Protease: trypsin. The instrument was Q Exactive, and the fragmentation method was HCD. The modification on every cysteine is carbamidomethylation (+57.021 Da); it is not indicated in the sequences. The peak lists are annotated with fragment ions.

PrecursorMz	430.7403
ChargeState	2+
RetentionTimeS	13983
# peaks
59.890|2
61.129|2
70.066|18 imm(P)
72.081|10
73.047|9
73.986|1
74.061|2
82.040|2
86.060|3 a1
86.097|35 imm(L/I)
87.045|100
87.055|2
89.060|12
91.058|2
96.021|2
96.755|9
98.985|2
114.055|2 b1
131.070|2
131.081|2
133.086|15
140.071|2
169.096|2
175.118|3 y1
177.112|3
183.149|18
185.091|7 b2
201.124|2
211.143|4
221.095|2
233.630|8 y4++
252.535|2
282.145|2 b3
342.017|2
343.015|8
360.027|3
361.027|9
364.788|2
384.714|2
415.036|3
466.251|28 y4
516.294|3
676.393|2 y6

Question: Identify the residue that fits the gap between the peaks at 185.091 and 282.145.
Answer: The observed gap, 97.054, agrees with the residue mass of proline (P), 97.053.

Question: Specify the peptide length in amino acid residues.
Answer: 8 amino acid residues.

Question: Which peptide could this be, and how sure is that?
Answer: {"[Acetyl]-AAPIPHGR": "99%"}

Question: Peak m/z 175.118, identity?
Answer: m/z 175.118 = y1; the last residue (R), charge 1+.

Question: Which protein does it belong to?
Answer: V-type proton ATPase subunit F (TRIADDRAFT_37267, B3RMB4, Trichoplax adhaerens), residues 2 to 9.

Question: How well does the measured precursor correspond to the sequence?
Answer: Error -0.5 ppm vs. calculated m/z 430.7405.